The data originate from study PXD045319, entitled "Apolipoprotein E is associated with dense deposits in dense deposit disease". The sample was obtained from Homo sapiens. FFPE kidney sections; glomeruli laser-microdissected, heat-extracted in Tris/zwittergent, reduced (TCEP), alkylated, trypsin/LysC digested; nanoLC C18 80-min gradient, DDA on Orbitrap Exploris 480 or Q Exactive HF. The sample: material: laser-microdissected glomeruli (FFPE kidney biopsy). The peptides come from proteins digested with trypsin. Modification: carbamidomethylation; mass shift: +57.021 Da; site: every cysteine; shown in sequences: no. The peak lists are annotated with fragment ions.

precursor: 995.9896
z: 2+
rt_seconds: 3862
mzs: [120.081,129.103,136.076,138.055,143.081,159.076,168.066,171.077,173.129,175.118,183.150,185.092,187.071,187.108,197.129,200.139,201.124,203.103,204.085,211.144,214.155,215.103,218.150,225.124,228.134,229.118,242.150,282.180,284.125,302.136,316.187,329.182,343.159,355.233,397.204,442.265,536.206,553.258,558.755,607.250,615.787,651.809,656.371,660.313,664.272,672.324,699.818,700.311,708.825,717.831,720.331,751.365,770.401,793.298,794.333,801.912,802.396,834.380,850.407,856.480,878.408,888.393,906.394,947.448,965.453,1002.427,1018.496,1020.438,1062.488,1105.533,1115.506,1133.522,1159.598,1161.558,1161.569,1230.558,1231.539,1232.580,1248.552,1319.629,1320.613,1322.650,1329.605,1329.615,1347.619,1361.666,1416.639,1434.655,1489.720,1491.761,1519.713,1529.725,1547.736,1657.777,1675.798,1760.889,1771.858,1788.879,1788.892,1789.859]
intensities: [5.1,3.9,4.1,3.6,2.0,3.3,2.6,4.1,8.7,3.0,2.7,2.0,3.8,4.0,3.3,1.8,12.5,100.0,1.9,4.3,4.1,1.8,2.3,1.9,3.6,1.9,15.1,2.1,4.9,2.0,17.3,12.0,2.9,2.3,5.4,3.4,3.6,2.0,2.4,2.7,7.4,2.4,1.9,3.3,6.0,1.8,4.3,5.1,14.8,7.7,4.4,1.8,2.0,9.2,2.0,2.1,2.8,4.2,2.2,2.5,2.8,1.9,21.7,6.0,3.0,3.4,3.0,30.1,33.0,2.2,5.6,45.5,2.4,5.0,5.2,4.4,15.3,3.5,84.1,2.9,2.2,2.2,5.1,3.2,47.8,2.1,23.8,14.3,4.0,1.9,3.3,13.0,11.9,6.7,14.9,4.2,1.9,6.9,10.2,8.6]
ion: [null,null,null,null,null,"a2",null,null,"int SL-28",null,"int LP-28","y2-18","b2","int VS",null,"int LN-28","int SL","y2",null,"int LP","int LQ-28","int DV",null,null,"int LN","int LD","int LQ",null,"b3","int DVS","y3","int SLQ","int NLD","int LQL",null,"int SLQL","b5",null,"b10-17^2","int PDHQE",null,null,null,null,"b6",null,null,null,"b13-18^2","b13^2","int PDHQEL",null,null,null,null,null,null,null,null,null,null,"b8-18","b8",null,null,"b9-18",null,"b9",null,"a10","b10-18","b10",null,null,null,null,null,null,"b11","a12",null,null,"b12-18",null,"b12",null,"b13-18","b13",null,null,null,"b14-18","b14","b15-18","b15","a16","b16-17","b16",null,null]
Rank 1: DAPDHQELNLDVSLQLPS (very high, 99%)
Calculated mass: 1989.9643 Da
Error: +0.1 ppm
Matched intensity: 73%
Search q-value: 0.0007
Organism: Homo sapiens
Order not fixed by the main ion series: D1-A2, D4-H5, E7-L8, P17-S18